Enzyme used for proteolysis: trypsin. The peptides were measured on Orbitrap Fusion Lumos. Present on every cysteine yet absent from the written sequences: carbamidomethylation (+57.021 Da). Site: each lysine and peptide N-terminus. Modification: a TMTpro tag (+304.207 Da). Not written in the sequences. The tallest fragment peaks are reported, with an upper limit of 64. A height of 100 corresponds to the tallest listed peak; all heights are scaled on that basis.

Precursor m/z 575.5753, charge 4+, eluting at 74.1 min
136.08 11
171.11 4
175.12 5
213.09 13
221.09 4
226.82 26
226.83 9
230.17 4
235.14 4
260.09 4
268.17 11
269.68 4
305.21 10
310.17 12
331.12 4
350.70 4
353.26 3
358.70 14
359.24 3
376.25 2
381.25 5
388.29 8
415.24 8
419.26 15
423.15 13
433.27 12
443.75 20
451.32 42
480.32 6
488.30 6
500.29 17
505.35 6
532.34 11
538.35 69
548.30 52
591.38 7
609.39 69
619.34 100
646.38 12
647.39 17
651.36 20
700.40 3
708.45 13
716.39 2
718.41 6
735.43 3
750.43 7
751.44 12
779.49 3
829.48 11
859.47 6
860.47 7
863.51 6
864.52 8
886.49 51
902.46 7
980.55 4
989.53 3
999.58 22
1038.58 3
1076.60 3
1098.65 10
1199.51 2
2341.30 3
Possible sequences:
  NEAPLGIVYGSDAVASK (prob. 0.99)
Precursor error: +0.2 ppm | Matched intensity: 63% | Cleavages seen: 14 of 16 | Observed mass: 2298.272 Da | Residues whose order the peaks leave open: G10-D12
Peak assignments:
136.08 11 imm. Y
171.11 4 int(LG)
175.12 5 ?
213.09 13 ?
221.09 4 int(YG)
226.82 26 ?
226.83 9 ?
230.17 4 ?
235.14 4 ?
260.09 4 int(GSD)
268.17 11 int(PLG)
269.68 4 y2^2+
305.21 10 whole tag
310.17 12 ?
331.12 4 int(GSDA)
350.70 4 ?
353.26 3 ?
358.70 14 ?
359.24 3 ?
376.25 2 ?
381.25 5 y5-18^2+
388.29 8 ?
415.24 8 ?
419.26 15 b1
423.15 13 int(YGSD)
433.27 12 ?
443.75 20 ?
451.32 42 y1
480.32 6 int(PLGIV)
488.30 6 ?
500.29 17 ?
505.35 6 ?
532.34 11 ?
538.35 69 y2
548.30 52 b2
591.38 7 y3-18
609.39 69 y3
619.34 100 b3
646.38 12 ?
647.39 17 ?
651.36 20 ?
700.40 3 ?
708.45 13 y4
716.39 2 b4
718.41 6 ?
735.43 3 ?
750.43 7 ?
751.44 12 ?
779.49 3 y5
829.48 11 b5
859.47 6 ?
860.47 7 ?
863.51 6 ?
864.52 8 ?
886.49 51 b6
902.46 7 ?
980.55 4 ?
989.53 3 ?
999.58 22 b7
1038.58 3 y8
1076.60 3 ?
1098.65 10 b8
1199.51 2 ?
2341.30 3 ?